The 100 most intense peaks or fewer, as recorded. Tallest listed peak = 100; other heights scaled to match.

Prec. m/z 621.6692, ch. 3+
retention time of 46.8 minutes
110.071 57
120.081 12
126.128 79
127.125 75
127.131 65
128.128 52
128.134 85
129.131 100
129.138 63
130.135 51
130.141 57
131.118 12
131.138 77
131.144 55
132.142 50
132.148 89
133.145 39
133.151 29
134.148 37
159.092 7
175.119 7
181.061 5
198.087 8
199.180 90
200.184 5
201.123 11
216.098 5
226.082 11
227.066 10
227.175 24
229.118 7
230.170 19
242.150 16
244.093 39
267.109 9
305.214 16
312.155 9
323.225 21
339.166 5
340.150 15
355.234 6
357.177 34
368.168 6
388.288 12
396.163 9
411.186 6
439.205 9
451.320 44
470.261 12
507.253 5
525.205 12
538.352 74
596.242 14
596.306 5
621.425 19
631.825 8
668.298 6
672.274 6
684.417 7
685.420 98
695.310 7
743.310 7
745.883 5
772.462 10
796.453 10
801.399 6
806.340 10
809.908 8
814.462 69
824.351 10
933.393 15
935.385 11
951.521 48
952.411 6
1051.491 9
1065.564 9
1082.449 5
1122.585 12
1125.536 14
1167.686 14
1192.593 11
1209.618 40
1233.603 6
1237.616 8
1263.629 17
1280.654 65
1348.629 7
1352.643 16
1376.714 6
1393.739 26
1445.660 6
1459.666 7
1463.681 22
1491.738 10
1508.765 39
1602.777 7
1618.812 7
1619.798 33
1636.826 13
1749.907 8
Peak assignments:
tag reporter: 129.13
y3: 685.42
a2: 199.18
tag reporter: 132.15
tag reporter: 128.13
tag reporter: 126.13
tag reporter: 131.14
tag reporter: 127.13
y2: 538.35
y4: 814.46
y9: 1280.65
tag reporter: 127.13
tag reporter: 129.14
imm(H): 110.07
tag reporter: 130.14
tag reporter: 131.14
tag reporter: 128.13
tag reporter: 130.14
tag reporter: 132.14
y5: 951.52
y1: 451.32
y8: 1209.62
int QD: 244.09
tag reporter: 133.15
y11: 1508.77
tag reporter: 134.15
int LQD: 357.18
y12-NH3: 1619.80
tag reporter: 133.15
y10: 1393.74
b2: 227.18
y9-NH3: 1263.63
intact tag: 305.21
int LQ: 242.15
y12: 1636.83
imm(F): 120.08
b4: 470.26
y7: 1122.59
y8-NH3: 1192.59
int DI-CO: 201.12
y4-H2O: 796.45
y11-NH3: 1491.74
int HE: 267.11
y6: 1065.56
int SGNH: 396.16
y12-H2O++: 809.91
y9-H2O++: 631.83
y13: 1749.91
int ASG-H2O: 198.09
y12-H2O: 1618.81
int DI: 229.12
y10-NH3: 1376.71
b3: 355.23
y8-H2O++: 596.31
a2 M+1: 200.18
y11-H2O++: 745.88
int ASG: 216.10
Hits: {"ILQDIASGNHEFSK[TMTpro]": "99%"}
PTMs: a TMTpro tag on K14; Chemical formula: C76[13C]7H132N20[15N]2O26; Precursor mass error: -0.1 ppm; Matched intensity: 83%; Bonds covered: 13 of 13; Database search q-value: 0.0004; Protein: NADH-ubiquinone oxidoreductase 75 kDa subunit, mitochondrial (Ndufs1, Q66HF1); Location: 451-464; Organism: Rattus norvegicus; Measured neutral mass: 1861.986 Da

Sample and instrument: The sample was obtained from Rattus norvegicus. Recorded for this sample: material: hippocampus; time: young adult (8 weeks old at start); tmt mix: ethanol gavage and water gavage rats; fraction: 23. Proteolytic enzyme: trypsin. Mass spectrometer used: Q Exactive HF.